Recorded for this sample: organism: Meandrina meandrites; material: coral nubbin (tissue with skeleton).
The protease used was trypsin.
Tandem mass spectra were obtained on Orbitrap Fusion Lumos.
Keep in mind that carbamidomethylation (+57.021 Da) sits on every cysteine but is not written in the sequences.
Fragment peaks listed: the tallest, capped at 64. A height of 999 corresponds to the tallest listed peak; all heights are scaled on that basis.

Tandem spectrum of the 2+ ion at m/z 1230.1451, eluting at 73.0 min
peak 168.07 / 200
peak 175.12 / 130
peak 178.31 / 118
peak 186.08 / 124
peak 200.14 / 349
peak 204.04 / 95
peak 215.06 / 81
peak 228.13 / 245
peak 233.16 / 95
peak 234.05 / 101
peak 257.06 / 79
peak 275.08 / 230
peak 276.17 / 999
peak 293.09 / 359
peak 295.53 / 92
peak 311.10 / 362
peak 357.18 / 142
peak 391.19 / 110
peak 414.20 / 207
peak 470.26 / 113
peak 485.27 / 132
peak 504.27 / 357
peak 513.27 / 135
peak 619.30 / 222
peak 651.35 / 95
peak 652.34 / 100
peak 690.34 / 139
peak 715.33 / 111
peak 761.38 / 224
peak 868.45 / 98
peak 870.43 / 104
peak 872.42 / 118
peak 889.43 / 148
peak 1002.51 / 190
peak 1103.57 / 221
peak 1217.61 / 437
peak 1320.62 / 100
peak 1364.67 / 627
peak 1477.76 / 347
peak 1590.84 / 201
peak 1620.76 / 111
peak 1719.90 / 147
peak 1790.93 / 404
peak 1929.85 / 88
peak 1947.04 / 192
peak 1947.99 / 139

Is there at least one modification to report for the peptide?
No reportable modification.

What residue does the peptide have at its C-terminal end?
R (arginine).

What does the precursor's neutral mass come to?
First m/z − 1.00728, then × 2: 2458.276 Da.

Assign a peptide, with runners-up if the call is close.
NIEGVGVAELLFNTIQAADIDTR
Match confidence: 99%

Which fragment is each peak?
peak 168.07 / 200 none
peak 175.12 / 130 y1
peak 178.31 / 118 none
peak 186.08 / 124 none
peak 200.14 / 349 a2
peak 204.04 / 95 none
peak 215.06 / 81 none
peak 228.13 / 245 b2
peak 233.16 / 95 none
peak 234.05 / 101 none
peak 257.06 / 79 none
peak 275.08 / 230 none
peak 276.17 / 999 y2
peak 293.09 / 359 none
peak 295.53 / 92 none
peak 311.10 / 362 none
peak 357.18 / 142 b3
peak 391.19 / 110 y3
peak 414.20 / 207 b4
peak 470.26 / 113 none
peak 485.27 / 132 a5
peak 504.27 / 357 y4
peak 513.27 / 135 b5
peak 619.30 / 222 y5
peak 651.35 / 95 b7-H2O
peak 652.34 / 100 b7-NH3
peak 690.34 / 139 y6
peak 715.33 / 111 none
peak 761.38 / 224 y7
peak 868.45 / 98 none
peak 870.43 / 104 none
peak 872.42 / 118 y8-NH3
peak 889.43 / 148 y8
peak 1002.51 / 190 y9
peak 1103.57 / 221 y10
peak 1217.61 / 437 y11
peak 1320.62 / 100 none
peak 1364.67 / 627 y12
peak 1477.76 / 347 y13
peak 1590.84 / 201 y14
peak 1620.76 / 111 none
peak 1719.90 / 147 y15
peak 1790.93 / 404 y16
peak 1929.85 / 88 none
peak 1947.04 / 192 y18
peak 1947.99 / 139 none